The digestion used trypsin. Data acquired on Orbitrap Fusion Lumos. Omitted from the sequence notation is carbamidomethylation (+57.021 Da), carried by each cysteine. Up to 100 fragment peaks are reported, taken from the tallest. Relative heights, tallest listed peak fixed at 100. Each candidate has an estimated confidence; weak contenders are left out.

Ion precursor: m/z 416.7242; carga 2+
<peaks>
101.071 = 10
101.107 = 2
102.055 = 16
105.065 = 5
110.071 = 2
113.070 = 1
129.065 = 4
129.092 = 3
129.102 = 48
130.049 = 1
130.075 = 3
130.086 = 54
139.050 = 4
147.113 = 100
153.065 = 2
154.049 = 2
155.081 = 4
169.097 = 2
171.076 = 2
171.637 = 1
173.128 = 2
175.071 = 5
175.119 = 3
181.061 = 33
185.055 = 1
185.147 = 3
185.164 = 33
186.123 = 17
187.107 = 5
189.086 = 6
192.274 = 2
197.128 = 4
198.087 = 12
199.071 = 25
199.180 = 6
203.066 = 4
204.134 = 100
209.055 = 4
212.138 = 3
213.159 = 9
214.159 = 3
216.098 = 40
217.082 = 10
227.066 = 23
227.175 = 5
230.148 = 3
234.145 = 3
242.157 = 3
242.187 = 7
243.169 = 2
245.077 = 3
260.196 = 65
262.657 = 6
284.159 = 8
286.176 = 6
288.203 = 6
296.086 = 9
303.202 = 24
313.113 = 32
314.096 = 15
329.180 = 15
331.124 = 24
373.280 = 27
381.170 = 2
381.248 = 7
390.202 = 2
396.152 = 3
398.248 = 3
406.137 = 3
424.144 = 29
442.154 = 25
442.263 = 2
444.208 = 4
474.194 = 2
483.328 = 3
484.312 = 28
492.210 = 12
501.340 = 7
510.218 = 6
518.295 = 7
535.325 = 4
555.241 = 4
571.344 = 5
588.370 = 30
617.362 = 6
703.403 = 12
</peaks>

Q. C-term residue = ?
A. K, lysine.

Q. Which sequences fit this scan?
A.
- EDSQILK: 99%

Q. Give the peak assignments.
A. 101.071 (imm Q); 101.107 (imm K); 102.055 (a1); 129.102 (y1-H2O); 130.086 (y1-NH3); 147.113 (y1); 217.082 (a2); 227.066 (b2-H2O); 242.187 (y2-H2O); 243.169 (y2-NH3); 245.077 (b2); 260.196 (y2); 286.176 (y5-NH3(2+)); 313.113 (internal DSQ-H2O); 314.096 (b3-H2O); 329.180 (internal SQI); 331.124 (internal DSQ); 373.280 (y3); 442.154 (b4-H2O); 442.263 (internal SQIL); 444.208 (internal DSQI); 483.328 (y4-H2O); 484.312 (y4-NH3); 501.340 (y4); 555.241 (b5-H2O); 571.344 (y5-NH3); 588.370 (y5); 703.403 (y6)

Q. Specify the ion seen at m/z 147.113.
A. Peak at m/z 147.113, assigned y1: the last residue (K), charge 1+.

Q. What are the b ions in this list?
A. b2.

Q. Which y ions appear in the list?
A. y1, y2, y3, y4, y5 and y6.